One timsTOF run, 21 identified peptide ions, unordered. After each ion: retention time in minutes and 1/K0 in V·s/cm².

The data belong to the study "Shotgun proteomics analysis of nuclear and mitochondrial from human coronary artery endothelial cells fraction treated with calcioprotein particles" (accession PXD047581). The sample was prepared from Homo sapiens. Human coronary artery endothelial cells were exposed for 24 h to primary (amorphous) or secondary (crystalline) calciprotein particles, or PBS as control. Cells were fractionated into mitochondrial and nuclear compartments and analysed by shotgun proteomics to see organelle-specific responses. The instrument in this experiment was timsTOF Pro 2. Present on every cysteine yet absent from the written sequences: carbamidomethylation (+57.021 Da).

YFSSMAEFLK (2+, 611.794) RT 39.3 min; 1/K0 = 0.903
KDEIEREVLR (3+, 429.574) RT 12.2 min; 1/K0 = 0.734
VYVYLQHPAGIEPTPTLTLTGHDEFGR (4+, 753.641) RT 40.8 min; 1/K0 = 1.008
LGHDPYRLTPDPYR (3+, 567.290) RT 18.9 min; 1/K0 = 0.875
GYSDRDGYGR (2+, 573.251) RT 7.8 min; 1/K0 = 0.882
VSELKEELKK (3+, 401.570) RT 8.8 min; 1/K0 = 0.710
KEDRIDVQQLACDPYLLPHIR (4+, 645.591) RT 38.3 min; 1/K0 = 0.916
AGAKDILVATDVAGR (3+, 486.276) RT 23.7 min; 1/K0 = 0.759
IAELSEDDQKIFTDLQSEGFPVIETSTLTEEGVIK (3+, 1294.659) RT 51.2 min; 1/K0 = 1.171
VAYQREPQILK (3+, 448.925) RT 15.4 min; 1/K0 = 0.729
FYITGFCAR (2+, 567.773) RT 32.2 min; 1/K0 = 0.888
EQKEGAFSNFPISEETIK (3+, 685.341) RT 32.7 min; 1/K0 = 0.865
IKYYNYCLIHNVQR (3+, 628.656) RT 21.6 min; 1/K0 = 0.903
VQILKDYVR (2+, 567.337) RT 19.7 min; 1/K0 = 0.933
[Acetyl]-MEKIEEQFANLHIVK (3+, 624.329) RT 46.7 min; 1/K0 = 0.884
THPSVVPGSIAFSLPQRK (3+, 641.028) RT 29.6 min; 1/K0 = 0.953
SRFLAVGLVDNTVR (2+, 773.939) RT 32.0 min; 1/K0 = 1.027
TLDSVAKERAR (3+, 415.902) RT 8.2 min; 1/K0 = 0.741
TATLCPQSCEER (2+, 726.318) RT 11.3 min; 1/K0 = 0.947
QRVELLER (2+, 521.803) RT 13.1 min; 1/K0 = 0.863
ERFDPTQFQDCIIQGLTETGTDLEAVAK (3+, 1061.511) RT 52.1 min; 1/K0 = 1.152